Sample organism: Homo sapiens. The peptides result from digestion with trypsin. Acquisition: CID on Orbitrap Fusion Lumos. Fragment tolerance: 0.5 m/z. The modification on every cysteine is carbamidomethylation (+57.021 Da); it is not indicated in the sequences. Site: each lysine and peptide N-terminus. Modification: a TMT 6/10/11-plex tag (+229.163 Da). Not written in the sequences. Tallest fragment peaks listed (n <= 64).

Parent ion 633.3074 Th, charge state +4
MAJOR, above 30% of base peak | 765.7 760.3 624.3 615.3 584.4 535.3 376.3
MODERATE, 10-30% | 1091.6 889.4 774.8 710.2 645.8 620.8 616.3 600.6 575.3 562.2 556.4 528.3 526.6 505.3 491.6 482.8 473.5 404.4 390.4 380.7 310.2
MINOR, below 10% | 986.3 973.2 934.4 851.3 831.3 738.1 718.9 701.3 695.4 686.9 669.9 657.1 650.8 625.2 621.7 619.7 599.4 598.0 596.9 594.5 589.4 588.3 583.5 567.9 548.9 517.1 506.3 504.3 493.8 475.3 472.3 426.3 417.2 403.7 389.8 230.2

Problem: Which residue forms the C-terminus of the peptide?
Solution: The residue is lysine (K).

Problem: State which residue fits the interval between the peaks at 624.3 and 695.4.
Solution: The interval measures 71.1 and matches alanine (A), residue mass 71.0.

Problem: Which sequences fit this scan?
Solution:
1. PAPEASSLEEPHS(+79.97)PETGEK | 98%

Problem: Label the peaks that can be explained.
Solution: 376.3 (y1), 505.3 (y2), 556.4 (b9++), 562.2 (y3), 596.9 (y9-H3PO4++), 620.8 (b10++), 624.3 (b4), 625.2 (b4 13C), 645.8 (y9++), 695.4 (b5), 701.3 (y10-H2O++), 710.2 (y10++), 765.7 (y11-H2O++), 774.8 (y11++), 831.3 (y12++), 889.4 (y6), 934.4 (b15++)

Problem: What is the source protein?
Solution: APC membrane recruitment protein 1 (AMER1, Q5JTC6), residues 274 to 292.

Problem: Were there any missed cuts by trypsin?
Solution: No missed cleavages.

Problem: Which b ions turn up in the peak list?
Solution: b4, b5, b9, b10 and b15.